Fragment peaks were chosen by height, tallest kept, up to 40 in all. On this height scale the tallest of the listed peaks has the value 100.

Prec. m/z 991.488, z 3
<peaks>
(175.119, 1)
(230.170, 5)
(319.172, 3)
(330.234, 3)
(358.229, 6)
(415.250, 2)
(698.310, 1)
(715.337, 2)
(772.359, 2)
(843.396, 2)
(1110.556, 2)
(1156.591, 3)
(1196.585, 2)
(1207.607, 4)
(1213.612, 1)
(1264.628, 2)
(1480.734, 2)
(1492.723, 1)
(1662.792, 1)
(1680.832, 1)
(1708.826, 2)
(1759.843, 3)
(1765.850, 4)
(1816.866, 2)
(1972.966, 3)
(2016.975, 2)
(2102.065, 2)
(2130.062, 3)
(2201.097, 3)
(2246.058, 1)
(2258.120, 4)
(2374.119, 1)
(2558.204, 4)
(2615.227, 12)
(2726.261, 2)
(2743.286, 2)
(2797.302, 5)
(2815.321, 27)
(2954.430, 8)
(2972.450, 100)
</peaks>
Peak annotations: {"parent": 2972.45, "y_29": 2615.23, "b_1": 358.23, "tag ion": 230.17, "y_13": 1207.61, "b_17": 1765.85, "y_28": 2558.20, "b_23": 2258.12, "y_3": 319.17, "b_22": 2201.10, "y_19": 1759.84, "y_21": 1972.97, "a_1": 330.23, "b_21": 2130.06, "b_10": 1156.59, "y_12": 1110.56, "b_20": 2016.98, "y_8": 772.36, "y_14": 1264.63, "b_2": 415.25, "b_11-NH3": 1196.59, "y_20": 1816.87, "a_21": 2102.07, "b_14": 1480.73, "b_16": 1708.83, "y_9": 843.40, "y_7": 715.34, "y_16": 1492.72, "y_7-NH3": 698.31, "y_18": 1662.79, "a_16": 1680.83, "b_11": 1213.61, "y_1": 175.12, "y_26": 2374.12, "y_24": 2246.06}
Proposed sequence: [TMT6plex]-QGPSGASGERGPP[Oxidation]GPMGPPGLAGPP[Oxidation]GESGR - fair
Neutral mass: 2971.442 Da

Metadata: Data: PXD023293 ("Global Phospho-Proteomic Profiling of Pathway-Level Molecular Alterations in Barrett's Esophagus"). Derived from Homo sapiens. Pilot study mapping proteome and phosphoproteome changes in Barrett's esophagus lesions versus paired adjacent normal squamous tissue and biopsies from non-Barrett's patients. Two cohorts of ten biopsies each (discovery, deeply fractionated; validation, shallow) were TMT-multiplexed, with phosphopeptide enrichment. Sample conditions: material: esophageal biopsy; multiplexed: Barrett's esophagus, paired adjacent normal and non-Barrett's control biopsies. Digested with trypsin. Acquisition instrument: Q Exactive HF-X. The peak lists were processed by MaxQuant, which moves fragments of known charge to their 1+ m/z.